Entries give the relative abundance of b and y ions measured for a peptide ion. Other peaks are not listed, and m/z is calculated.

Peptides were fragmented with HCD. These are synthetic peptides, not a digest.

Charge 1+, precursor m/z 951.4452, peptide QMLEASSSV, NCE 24
260.1064	228	b2
373.1904	304	b3
379.1823	61	y4
450.2195	207	y5
502.2330	707	b4
573.2701	999	b5
579.2620	420	y6
660.3021	763	b6
692.3461	450	y7
747.3342	485	b7
823.3866	55	y8
834.3662	532	b8

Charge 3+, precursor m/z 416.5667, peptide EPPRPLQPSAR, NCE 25
175.1190	35	y1
215.6241	138	y4++
227.1026	6	b2
246.1561	15	y2
333.1881	48	y3
384.7218	17	y7++
409.7296	1	b7++
430.2408	999	y4
462.7723	79	y8++
480.2565	2	b4
511.2987	444	y9++
558.2994	65	y5
559.8251	12	y10++
671.3835	7	y6
768.4363	17	y7
818.4519	2	b7

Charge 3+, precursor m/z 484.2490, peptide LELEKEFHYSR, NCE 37
175.1190	301	y1
243.1339	759	b2
262.1510	339	y2
281.6403	279	y4++
355.1745	127	y5++
356.2180	21	b3
419.6957	55	y6++
425.2143	948	y3
483.7432	587	y7++
485.2606	9	b4
548.2645	215	y8++
562.2732	821	y4
604.8066	175	y9++
669.3279	78	y10++
709.3416	999	y5
742.3981	19	b6
838.3842	978	y6
889.4666	8	b7
966.4792	388	y7
1095.5217	196	y8

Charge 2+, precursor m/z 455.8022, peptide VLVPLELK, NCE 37
147.1128	187	y1
213.1598	999	b2
260.1969	281	y2
300.1918	204	y5++
389.2395	209	y3
502.3235	162	y4
599.3763	859	y5
698.4447	316	y6

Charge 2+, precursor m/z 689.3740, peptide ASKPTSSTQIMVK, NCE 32
147.1128	109	y1
159.0764	23	b2
246.1812	92	y2
287.1714	72	b3
377.2217	84	y3
384.2242	20	b4
444.7247	31	b9++
485.2718	9	b5
490.3058	59	y4
501.2667	19	b10++
546.2919	181	y10++
572.3038	11	b6
610.3394	199	y11++
618.3643	25	y5
653.8554	23	y12++
659.3359	7	b7
719.4120	34	y6
806.4440	62	y7
888.4421	46	b9
893.4761	122	y8
994.5237	122	y9
1001.5262	45	b10
1091.5765	999	y10
1132.5667	31	b11
1219.6715	8	y11
1231.6351	15	b12

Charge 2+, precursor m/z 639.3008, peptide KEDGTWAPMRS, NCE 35
106.0499	20	y1
258.1448	225	b2
262.1510	97	y2
373.1718	331	b3
393.1915	56	y3
430.1932	49	b4
490.2442	999	y4
531.2409	79	b5
561.2814	719	y5
586.7795	80	b10++
717.3203	40	b6
747.3607	597	y6
788.3574	80	b7
848.4083	170	y7
885.4101	6	b8
905.4298	681	y8
1016.4506	16	b9
1020.4567	752	y9
1149.4994	588	y10

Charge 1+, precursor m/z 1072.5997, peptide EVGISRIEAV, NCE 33
286.1397	365	b3
642.3569	810	b6
755.4410	148	b7
844.4887	183	y8
884.4836	956	b8
943.5571	999	y9
955.5208	408	b9

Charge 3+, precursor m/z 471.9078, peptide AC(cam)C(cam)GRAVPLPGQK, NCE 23
147.1128	24	y1
215.1264	18	y4++
232.0750	205	b2
303.1178	20	b5++
320.1949	401	y6++
332.1928	14	y3
338.6363	210	b6++
388.1705	531	b7++
429.2456	508	y4
436.6969	145	b8++
493.2390	30	b9++
511.8089	117	y10++
542.3297	26	y5
591.8242	999	y11++
639.3824	952	y6
671.8395	226	y12++
676.2654	188	b6
775.3338	263	b7
985.4706	19	b9

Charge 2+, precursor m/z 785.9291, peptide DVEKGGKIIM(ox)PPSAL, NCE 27
132.1019	12	y1
203.1390	7	y2
215.1026	86	b2
344.1452	45	b3
387.2238	112	y4
472.2402	10	b4
484.2766	999	y5
529.2617	24	b5
544.2944	9	b10++
586.2831	15	b6
592.8208	30	b11++
614.3601	52	y12++
631.3120	91	y6
641.3472	26	b12++
678.8814	37	y13++
684.8632	79	b13++
714.3781	44	b7
720.3818	181	b14++
728.4156	38	y14++
827.4622	44	b8
857.4801	10	y8
940.5462	111	b9
1042.5966	13	y10
1087.5817	343	b10
1099.6180	71	y11
1184.6344	17	b11
1227.7130	18	y12

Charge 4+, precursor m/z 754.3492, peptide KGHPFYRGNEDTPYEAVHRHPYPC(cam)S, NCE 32
106.0499	17	y1
186.1237	63	b2
266.0805	165	y2
323.1826	357	b3
363.1333	999	y3
443.7378	10	b7++
468.2215	12	b12+++
526.1966	39	y4
527.2378	56	y8++
576.7720	29	y9++
593.7913	16	b10++
612.2905	42	y10++
621.6201	10	b16+++
623.2494	60	y5
651.3047	82	b11++
701.8286	112	b12++
750.3549	107	b13++
752.3629	56	b19+++
760.3083	26	y6
798.0492	131	b20+++
806.8699	32	y13++
830.4001	50	b21+++
831.8866	42	b14++
857.3937	131	y14++
884.7545	205	b22+++
896.4079	61	b15++
898.0714	261	y22+++
916.4094	61	y7
931.9265	74	b16++
962.7649	42	y24+++
979.4285	47	y16++
981.4607	24	b17++
1053.4683	82	y8
1152.5367	51	y9
1196.5702	20	b20++